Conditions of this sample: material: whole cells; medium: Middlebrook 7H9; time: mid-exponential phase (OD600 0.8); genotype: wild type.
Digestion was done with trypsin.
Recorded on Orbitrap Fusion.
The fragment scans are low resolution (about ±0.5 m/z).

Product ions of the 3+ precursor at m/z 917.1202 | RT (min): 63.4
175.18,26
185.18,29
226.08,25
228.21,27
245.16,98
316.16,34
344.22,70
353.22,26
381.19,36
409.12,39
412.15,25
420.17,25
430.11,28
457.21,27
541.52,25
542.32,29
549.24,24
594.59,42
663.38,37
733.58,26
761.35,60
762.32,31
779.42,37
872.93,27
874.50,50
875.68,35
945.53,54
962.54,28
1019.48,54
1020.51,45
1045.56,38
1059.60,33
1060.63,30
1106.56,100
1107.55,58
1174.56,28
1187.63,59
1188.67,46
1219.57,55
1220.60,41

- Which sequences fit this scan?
  - VDGHPVGVIANQPM(ox)VLSGAIDNEASDK: 0.99

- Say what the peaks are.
  175.18	y3++
420.17	y4
549.24	y5
663.38	y6
962.54	y9
1019.48	y10
1106.56	y11
1219.57	y12
733.58	y14++
409.12	b4
761.35	b8
874.50	b9
945.53	b10
1059.60	b11
1187.63	b12
594.59	b12++
381.19	b8++ or a4
762.32	b8 M+1
875.68	b9 M+1
1107.55	y11 M+1
1188.67	b12 M+1
1220.60	y12 M+1

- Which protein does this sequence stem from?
  Propionyl-CoA carboxylase beta chain (MSMEG_6391, A0R616), residues 315 to 341.

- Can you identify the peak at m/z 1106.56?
  Ion: y11. m/z: 1106.56. Corresponds to the last 11 residues (SGAIDNEASDK), charge 1+.

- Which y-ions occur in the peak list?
  y3, y4, y5, y6, y9, y10, y11, y12 and y14.

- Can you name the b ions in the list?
  b4, b8, b9, b10, b11 and b12.